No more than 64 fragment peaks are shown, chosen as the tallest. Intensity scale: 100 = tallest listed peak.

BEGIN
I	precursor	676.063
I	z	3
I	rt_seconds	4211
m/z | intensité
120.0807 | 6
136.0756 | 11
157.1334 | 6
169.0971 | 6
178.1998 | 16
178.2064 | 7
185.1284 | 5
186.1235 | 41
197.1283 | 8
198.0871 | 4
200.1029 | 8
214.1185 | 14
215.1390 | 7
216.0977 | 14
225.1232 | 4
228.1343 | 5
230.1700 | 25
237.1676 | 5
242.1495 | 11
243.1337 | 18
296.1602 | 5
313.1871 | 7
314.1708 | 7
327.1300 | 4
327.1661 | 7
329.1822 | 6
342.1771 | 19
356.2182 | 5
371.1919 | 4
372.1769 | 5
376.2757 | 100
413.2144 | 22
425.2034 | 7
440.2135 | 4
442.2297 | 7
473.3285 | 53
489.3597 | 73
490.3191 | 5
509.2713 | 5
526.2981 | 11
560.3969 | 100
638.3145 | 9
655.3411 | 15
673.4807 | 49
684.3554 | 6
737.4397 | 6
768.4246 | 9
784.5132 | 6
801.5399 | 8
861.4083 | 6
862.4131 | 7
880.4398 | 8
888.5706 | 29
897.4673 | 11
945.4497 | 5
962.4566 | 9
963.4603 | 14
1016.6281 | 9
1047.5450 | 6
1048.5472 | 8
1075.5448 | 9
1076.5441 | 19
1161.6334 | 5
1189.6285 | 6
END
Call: NVQALEIELQSQLALK(+229.16)
Probability correct: 0.99
PTMs: a TMT 6/10/11-plex tag on K16
Chemical formula: C87[13C]4H157N22[15N]O28
Calculated mass: 2025.1673 Da
Intensity explained: 74%
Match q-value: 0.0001
Protein: Keratin, type I cytoskeletal 10 (KRT10, P13645)
Precursor neutral mass: 2025.167 Da
Residues whose order the peaks leave open: N1-V2
Explained peaks: 157.1334 = internal AL-CO, 185.1284 = internal AL, 186.1235 = a2, 198.0871 = internal QS-H2O, 200.1029 = internal QA, 214.1185 = b2, 215.1390 = internal LE-CO, 216.0977 = internal QS, 225.1232 = internal LE-H2O, 228.1343 = internal VQ, 230.1700 = cleaved tag, 242.1495 = internal LQ, 243.1337 = internal LE, 296.1602 = internal ALE-H2O, 313.1871 = internal QAL, 314.1708 = internal ALE, 329.1822 = internal LQS, 342.1771 = b3, 356.2182 = internal LEI, 371.1919 = internal ELQ, 372.1769 = internal EIE, 376.2757 = y1, 413.2144 = b4, 442.2297 = internal QALE, 489.3597 = y2, 509.2713 = b5-NH3, 526.2981 = b5, 560.3969 = y3, 638.3145 = b6-NH3, 655.3411 = b6, 673.4807 = y4, 768.4246 = b7, 784.5132 = y5-NH3, 801.5399 = y5, 880.4398 = b8-NH3, 888.5706 = y6, 897.4673 = b8, 1016.6281 = y7

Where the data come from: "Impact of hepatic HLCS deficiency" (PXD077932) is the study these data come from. Sampled organism(s): Mus musculus. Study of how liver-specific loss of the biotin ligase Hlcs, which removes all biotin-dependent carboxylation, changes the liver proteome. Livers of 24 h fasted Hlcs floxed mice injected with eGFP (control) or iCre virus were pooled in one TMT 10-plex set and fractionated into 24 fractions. Experimental condition: run type: fraction series; material: liver; genotype: Hlcs floxed; time: 24 h fasted; tmt mix: eGFP-injected control and iCre-injected Hlcs liver knockout; fraction: 1. Peptides were generated by digestion with trypsin. Instrument = Orbitrap Fusion Lumos; fragmentation = HCD.